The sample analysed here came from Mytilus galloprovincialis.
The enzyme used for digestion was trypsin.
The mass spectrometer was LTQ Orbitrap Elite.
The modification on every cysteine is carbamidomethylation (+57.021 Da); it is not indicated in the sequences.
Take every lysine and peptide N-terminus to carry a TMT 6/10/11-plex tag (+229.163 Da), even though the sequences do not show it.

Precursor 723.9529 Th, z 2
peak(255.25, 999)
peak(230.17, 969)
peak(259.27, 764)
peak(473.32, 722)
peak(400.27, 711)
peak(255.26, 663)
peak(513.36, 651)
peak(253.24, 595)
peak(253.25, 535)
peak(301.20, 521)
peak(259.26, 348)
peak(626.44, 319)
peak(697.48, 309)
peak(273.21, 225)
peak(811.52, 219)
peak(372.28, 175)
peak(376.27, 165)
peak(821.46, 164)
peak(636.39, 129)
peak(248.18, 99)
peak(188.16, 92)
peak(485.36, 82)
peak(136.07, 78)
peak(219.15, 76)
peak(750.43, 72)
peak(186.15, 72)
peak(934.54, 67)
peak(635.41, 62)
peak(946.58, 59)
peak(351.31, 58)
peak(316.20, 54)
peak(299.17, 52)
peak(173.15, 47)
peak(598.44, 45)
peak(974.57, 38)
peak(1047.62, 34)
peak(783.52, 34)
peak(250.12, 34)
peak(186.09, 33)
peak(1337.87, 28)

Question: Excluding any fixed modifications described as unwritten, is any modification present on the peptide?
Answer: No.

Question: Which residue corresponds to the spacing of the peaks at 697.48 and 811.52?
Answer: The separation is 114.04, consistent with asparagine (N) at residue mass 114.04.

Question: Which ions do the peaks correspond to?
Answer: 376.27 y1; 473.32 y2; 636.39 y3; 750.43 y4; 821.46 y5; 934.54 y6; 301.20 b1; 400.27 b2; 513.36 b3; 626.44 b4; 697.48 b5; 811.52 b6; 974.57 b7; 273.21 a1; 372.28 a2; 485.36 a3; 598.44 a4; 783.52 a6; 946.58 a7; 186.09 int(AN); 299.17 int(IAN); 136.07 imm Y; 230.17 whole tag

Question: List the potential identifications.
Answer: AVIIANYPK (99%)

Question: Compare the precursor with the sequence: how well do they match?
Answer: Theoretical m/z 723.9579; mass error -6.9 ppm.

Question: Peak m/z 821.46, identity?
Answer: m/z 821.46 represents y5, namely the last 5 residues (ANYPK), charge 1+.